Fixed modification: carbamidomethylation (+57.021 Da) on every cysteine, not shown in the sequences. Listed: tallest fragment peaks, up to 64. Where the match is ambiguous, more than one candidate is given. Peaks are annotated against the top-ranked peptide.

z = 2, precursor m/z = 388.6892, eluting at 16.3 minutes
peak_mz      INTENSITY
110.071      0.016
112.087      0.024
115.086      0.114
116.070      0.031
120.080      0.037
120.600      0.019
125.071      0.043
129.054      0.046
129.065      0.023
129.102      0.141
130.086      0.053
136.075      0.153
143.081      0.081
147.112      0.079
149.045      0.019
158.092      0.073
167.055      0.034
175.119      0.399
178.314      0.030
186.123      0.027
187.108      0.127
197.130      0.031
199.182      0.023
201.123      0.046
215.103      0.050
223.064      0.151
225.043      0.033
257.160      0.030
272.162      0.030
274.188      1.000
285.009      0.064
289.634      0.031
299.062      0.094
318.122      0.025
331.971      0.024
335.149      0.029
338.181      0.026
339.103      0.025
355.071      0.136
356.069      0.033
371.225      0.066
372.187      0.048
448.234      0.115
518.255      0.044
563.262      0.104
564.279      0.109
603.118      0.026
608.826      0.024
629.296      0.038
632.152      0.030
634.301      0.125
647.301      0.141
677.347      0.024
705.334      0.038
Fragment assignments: 175.119 y1 | 335.149 y2 | 448.234 y3 | 563.262 y4 | 634.301 y5 | 705.334 y6 | 143.081 b2 | 158.092 y1-17 | 318.122 y2-17 | 125.071 b2-18 | 115.086 a2 | 186.123 a3 | 112.087 R-17 immonium
Potential peptides:
1. AAADLCR, probability 0.99
Mods: only the fixed ones
Explained intensity: 27%
Bond coverage: 6 of 6
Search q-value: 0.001
Precursor neutral mass: 775.364 Da
Residues the ladder does not order: none

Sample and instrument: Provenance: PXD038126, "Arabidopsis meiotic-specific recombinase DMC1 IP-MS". The sample was sourced from Arabidopsis thaliana. Sample details: treatment: anti-FLAG immunoprecipitation. The protein sample was treated with trypsin for digestion. For these measurements the instrument was Orbitrap Fusion Lumos and fragmentation was done by HCD.